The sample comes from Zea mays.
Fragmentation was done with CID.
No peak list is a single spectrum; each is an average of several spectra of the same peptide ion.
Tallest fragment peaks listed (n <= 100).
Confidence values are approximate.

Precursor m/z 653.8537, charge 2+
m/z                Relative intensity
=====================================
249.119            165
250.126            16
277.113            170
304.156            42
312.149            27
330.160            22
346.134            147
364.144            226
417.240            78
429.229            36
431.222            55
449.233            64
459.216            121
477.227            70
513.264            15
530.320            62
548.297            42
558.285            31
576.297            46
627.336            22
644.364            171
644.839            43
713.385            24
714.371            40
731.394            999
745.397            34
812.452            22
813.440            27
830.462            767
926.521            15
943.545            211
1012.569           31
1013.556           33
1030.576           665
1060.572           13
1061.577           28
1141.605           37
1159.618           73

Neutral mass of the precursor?
(m/z − 1.00728) × 2 = 1305.693 Da.

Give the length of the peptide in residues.
Its length is 11 residues.

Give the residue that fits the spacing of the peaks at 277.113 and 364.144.
Gap of 87.031 observed, consistent with residue mass 87.032 for serine (S).

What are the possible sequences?
FESLVSNLIER
P(correct): 99%

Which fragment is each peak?
304.16 y2; 417.24 y3; 530.32 y4; 644.36 y5; 731.39 y6; 830.46 y7; 943.55 y8; 1030.58 y9; 1159.62 y10; 277.11 b2; 364.14 b3; 477.23 b4; 576.30 b5; 627.34 y5-NH3; 713.39 y6-H2O; 714.37 y6-NH3; 812.45 y7-H2O; 813.44 y7-NH3; 926.52 y8-NH3; 1012.57 y9-H2O; 1013.56 y9-NH3; 1141.61 y10-H2O; 346.13 b3-H2O; 459.22 b4-H2O; 558.29 b5-H2O; 249.12 a2; 449.23 a4; 548.30 a5; 644.84 precursor-H2O++; 312.15 internal ESL-H2O; 330.16 internal ESL; 429.23 internal ESLV; 250.13 a2 isotope

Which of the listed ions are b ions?
b2, b3, b4 and b5.

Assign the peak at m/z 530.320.
For m/z 530.320, the assignment is y4: the last 4 residues (LIER), charge 1+.